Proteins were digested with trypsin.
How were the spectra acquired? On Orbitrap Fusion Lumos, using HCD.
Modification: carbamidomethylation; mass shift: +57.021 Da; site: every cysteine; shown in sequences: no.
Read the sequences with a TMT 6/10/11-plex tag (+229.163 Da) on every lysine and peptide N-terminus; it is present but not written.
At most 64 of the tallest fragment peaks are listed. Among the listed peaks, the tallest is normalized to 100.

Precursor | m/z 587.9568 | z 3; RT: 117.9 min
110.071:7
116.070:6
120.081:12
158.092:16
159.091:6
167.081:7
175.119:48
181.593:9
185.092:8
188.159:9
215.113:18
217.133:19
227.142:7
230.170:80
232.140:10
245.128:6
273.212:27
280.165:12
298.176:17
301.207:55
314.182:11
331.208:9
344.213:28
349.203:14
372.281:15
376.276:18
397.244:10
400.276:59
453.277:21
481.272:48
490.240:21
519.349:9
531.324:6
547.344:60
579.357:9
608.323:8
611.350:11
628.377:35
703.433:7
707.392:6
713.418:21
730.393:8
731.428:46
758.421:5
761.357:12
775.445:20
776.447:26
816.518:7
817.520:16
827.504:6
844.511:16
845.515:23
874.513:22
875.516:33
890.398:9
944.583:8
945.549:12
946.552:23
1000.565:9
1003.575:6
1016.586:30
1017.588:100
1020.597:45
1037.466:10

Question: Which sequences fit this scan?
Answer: NHPFFEGVDWER
ID confidence: firm

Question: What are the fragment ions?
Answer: 110.07 = Imm-H, 120.08 = Imm-F, 158.09 = y1-NH3, 159.09 = Imm-W, 175.12 = y1, 230.17 = intact tag, 344.21 = b1, 453.28 = a2, 481.27 = b2, 490.24 = y3, 761.36 = y6, 890.40 = y7, 1037.47 = y8

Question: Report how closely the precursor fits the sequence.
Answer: Taking 587.9564 as the calculated m/z, the error equals +0.7 ppm.

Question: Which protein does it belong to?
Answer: Serine/threonine-protein kinase MRCK gamma (CDC42BPG, A0A8D0VQL2), residues 333 to 344 (shared; other genes: 4).

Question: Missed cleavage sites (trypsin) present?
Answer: There are none.

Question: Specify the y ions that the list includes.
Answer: y1, y3, y6, y7 and y8.